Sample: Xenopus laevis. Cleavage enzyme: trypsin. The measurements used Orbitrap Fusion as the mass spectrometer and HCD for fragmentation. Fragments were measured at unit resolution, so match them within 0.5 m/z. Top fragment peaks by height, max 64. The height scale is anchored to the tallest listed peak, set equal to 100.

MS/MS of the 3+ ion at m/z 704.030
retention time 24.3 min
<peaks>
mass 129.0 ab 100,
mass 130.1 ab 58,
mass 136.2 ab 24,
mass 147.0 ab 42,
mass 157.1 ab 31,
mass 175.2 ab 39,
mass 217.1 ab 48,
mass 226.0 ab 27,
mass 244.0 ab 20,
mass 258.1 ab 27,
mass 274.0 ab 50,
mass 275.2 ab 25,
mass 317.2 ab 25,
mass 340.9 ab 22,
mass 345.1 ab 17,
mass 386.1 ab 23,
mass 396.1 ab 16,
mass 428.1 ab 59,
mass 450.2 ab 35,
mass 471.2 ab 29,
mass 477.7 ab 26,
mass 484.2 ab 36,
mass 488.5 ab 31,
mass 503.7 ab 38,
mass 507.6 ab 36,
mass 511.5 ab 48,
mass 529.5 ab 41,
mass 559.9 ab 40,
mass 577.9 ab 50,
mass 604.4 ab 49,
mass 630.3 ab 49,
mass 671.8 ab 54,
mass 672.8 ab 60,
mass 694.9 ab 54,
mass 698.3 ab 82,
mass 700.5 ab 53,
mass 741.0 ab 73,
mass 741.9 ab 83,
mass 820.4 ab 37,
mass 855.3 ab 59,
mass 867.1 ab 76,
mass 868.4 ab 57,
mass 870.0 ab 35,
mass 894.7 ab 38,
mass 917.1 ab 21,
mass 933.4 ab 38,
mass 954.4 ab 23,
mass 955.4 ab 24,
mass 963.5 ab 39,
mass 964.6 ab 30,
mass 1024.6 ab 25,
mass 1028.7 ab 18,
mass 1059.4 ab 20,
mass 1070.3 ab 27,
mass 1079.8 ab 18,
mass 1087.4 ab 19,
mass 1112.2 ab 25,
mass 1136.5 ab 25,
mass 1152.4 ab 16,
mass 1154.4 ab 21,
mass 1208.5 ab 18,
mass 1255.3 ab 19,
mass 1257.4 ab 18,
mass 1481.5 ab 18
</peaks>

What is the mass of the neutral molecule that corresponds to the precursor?
It comes to 2109.068 Da, via (m/z − 1.00728) × 3.

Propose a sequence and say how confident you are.
TDGVKEPQTTVVHNATDGIK (99%)

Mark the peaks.
ion	m/z
y1-H2O	129.0
prec-H2O^3	698.3
y14^2	741.0
b8^2 or y8^2	428.1
y8 or b8	855.3
b3	274.0
y11^2	577.9
b6	630.3
y6	604.4
b2	217.1
y1	147.0
b10^2	529.5
y9^2	477.7
y11-H2O	1136.5
y3	317.2
y9	954.4
b18-H2O^2	917.1
y11	1154.4
b12 or y12	1255.3
a4	345.1

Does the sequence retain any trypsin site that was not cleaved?
No cut occurred after K5, so the count is 1.

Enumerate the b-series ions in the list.
b2, b3, b6 and b10.

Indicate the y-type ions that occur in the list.
y1, y3, y6, y9, y11 and y14.